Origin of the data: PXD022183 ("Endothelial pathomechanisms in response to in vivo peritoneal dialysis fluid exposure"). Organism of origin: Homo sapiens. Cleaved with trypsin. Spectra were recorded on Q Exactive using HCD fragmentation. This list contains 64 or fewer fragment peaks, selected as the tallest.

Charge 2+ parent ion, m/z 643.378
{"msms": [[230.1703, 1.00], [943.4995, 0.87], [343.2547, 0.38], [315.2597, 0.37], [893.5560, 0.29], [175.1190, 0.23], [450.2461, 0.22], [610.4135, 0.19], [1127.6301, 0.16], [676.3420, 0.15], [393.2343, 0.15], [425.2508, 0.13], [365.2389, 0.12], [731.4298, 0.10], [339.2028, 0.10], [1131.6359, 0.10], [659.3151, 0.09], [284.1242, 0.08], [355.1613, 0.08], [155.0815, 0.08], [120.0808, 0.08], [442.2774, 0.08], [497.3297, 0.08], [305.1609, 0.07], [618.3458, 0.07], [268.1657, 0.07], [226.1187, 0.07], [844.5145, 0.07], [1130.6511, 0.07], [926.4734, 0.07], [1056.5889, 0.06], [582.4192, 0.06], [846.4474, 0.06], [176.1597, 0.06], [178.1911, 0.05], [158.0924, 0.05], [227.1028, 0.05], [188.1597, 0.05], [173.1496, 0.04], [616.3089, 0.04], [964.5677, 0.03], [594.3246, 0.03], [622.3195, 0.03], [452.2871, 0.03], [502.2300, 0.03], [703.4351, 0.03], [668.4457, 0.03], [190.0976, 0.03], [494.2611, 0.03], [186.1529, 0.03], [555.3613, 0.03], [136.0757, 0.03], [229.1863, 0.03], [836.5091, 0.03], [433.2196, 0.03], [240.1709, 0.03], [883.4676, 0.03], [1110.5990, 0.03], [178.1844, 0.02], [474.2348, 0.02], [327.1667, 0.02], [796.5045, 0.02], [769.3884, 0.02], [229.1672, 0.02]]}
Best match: [TMT6plex]-LPGLPEGAFR
Confidence: 0.99
PTMs: a TMT 6/10/11-plex tag on the N-terminus | Chemical formula: C57[13C]4H97N14[15N]O15 | Share of listed intensity explained: 66% | Backbone bonds with an ion: 7 of 9 | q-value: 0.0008 | Species: Homo sapiens | Neutral mass: 1284.741 Da | Residues whose order the peaks leave open: P5-E6, G7-A8
Marked peaks:
230.1703 → whole tag
943.4995 → y9
343.2547 → b1
315.2597 → a1
175.1190 → y1
450.2461 → y4
610.4135 → b4
676.3420 → y6
659.3151 → y6-NH3
284.1242 → internal-PEG
355.1613 → internal-PEGA
155.0815 → internal-PG
120.0808 → Imm-F
497.3297 → b3
305.1609 → y2-NH3
268.1657 → internal-PGL
926.4734 → y9-NH3
582.4192 → a4
846.4474 → y8
158.0924 → y1-NH3
227.1028 → internal-PE
964.5677 → b8
502.2300 → internal-PEGAF
494.2611 → internal-PGLPE
836.5091 → b6
433.2196 → y4-NH3